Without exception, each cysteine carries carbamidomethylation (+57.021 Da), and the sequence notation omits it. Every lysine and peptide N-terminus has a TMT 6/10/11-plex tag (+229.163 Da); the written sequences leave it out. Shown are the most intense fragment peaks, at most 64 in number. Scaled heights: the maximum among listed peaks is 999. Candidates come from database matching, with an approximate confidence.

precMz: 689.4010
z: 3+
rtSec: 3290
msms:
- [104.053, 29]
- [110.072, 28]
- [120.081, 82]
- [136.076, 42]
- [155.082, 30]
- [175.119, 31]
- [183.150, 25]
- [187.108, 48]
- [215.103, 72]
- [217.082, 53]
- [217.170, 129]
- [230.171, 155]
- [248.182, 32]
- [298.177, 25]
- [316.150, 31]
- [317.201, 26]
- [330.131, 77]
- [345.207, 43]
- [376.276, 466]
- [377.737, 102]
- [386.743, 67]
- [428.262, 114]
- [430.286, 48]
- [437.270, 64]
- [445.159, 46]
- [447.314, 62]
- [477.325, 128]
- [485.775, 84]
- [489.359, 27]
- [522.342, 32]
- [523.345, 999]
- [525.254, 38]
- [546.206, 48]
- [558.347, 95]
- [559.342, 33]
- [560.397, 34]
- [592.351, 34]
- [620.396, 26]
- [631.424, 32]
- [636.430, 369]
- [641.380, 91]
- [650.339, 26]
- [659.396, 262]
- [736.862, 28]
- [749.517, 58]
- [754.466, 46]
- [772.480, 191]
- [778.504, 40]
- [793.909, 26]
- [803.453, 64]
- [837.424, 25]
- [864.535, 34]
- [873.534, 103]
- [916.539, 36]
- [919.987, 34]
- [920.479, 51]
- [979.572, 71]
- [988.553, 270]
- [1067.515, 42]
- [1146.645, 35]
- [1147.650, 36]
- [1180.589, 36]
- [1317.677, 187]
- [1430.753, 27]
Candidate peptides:
* SIGATLTDVDDLIFK - confident, 99%
Modifications: only the fixed ones; Elemental formula: C88[13C]8H158N18[15N]2O29; Error: +4.8 ppm; Explained intensity: 68%; Bonds covered: 13 of 14; Protein match: Vacuolar protein sorting 13 homolog C (Vps13c, A0A8I5ZMR7); Species: Rattus norvegicus; Residues whose order the peaks leave open: G3-A4
Ions assigned: 120.081 immonium F, 187.108 internal DV-CO, 215.103 internal DV, 217.082 internal TD, 230.171 cleaved tag, 316.150 internal TDV, 317.201 b1, 330.131 internal DVD, 376.276 y1, 430.286 b2, 445.159 internal DVDD, 523.345 y2, 558.347 b4, 636.430 y3, 641.380 b5-H2O, 659.396 b5, 749.517 y4, 754.466 b6-H2O, 772.480 b6, 864.535 y5, 873.534 b7, 979.572 y6, 988.553 b8, 1317.677 b11, 1430.753 b12

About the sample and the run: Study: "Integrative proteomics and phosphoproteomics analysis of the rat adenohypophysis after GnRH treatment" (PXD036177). This one is from Rattus norvegicus. Sample details: material: adenohypophysis; multiplexed conditions: negative control and GnRH (gonadorelin) treated. Proteins were subjected to digestion with trypsin. The instrument was Q Exactive HF, and the fragmentation method was HCD.